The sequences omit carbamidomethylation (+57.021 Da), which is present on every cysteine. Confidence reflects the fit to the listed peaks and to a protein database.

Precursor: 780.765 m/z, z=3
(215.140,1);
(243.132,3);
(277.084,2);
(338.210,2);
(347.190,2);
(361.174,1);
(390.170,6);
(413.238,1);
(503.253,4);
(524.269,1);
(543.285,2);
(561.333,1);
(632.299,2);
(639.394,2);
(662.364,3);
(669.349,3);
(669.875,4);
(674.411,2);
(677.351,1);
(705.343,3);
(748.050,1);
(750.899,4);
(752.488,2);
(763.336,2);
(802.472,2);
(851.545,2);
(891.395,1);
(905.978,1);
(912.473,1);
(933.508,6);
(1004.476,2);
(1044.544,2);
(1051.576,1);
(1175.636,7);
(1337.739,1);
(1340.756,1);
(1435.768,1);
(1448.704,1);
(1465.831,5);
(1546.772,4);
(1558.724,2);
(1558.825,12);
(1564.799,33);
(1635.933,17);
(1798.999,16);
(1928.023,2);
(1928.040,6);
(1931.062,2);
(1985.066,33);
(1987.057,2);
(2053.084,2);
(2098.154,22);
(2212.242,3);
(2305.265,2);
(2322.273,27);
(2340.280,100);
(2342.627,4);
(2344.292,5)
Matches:
1. ELLGEYGLKPQCTVIK[hydroxyisobutyryl]HLR (85%)
Modifications: hydroxyisobutyrylation on K16
Cleavages seen: 11 of 18
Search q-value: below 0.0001
Source protein: Ubiquitin-like protein ISG15 (Isg15, Q64339)
Measured neutral mass: 2339.273 Da
Order taken from the database: E1-L2, G7-L8, P10-T13, K16-H17, L18-R19
Peak assignments: 639.394: y4; 752.488: y5; 851.545: y6; 1337.739: y10; 1465.831: y11; 1635.933: y13; 1798.999: y14; 1928.040: y15; 1985.066: y16; 662.364: y16^3; 2098.154: y17; 243.132: b2; 413.238: b4; 705.343: b6; 2053.084: b17; 338.210: b3-H2O; 524.269: b5-H2O; 215.140: a2; 677.351: a6; 2340.280: precursor

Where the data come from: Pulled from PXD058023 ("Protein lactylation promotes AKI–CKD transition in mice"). The biological source of the sample is Mus musculus. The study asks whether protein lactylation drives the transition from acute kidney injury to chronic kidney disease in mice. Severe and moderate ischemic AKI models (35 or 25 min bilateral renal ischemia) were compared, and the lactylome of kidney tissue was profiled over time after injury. The proteins had been digested by trypsin. Instrument for these spectra: timsTOF Pro. Peaks come from MaxQuant's processed lists, in which most multiply charged fragments are given as 1+.